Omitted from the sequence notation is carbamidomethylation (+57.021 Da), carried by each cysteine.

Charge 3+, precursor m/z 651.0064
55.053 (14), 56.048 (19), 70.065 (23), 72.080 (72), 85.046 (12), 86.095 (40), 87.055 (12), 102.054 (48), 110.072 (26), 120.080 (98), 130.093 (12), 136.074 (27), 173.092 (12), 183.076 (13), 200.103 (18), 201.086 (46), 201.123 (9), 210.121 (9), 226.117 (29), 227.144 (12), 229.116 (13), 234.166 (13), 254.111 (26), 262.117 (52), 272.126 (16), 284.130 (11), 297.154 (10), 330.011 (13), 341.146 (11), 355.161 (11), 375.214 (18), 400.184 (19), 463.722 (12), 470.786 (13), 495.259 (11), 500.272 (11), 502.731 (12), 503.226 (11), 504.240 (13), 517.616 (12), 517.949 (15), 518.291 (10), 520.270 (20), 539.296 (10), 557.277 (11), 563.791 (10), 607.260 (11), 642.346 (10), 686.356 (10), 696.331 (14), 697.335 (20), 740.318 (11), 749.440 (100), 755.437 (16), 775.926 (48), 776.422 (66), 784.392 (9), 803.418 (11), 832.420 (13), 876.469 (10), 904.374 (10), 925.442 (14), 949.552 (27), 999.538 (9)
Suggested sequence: EAAQPAGN[Deamidated]YVTVPLNIHR, probability 0.65; or EAAQ[Deamidated]PAGNYVTVPLNIHR, probability 0.05
Neutral mass: 1949.997 Da
Peak identities for the first candidate: imm P at 70.065 | imm V at 72.080 | imm L/I at 86.095 | imm N at 87.055 | a1 at 102.054 | imm H at 110.072 | imm Y at 136.074 | a2 at 173.092 | b2-H2O at 183.076 | AQ internal at 200.103 | b2 at 201.086 | VT internal at 201.123 | QP internal at 226.117 | b3-H2O at 254.111 | b3 at 272.126 | AQP internal at 297.154 | PAGN[Deamidated] internal at 341.146 | b4 at 400.184 | y4 at 539.296 | b8 at 740.318 | y6 at 749.440 | y14^2 at 776.422 | y8 at 949.552

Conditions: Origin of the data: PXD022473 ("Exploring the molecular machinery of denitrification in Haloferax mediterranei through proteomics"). The sample analysed here came from Haloferax mediterranei ATCC 33500. Recorded for this sample: strain: R-4 (ATCC 33500); material: membrane fraction (detergent micelles); genotype: wild type; treatment: anaerobic with 50 mM nitrate (denitrifying); time: 6 days anaerobic incubation; medium: 20% salt water with 0.5% yeast extract; extract: Triton X-100 solubilised membrane proteins; method: reversed-phase peptide LC, positive ESI QTOF, Auto MS/MS. Proteins were subjected to digestion with trypsin. Fragmentation technique: CID.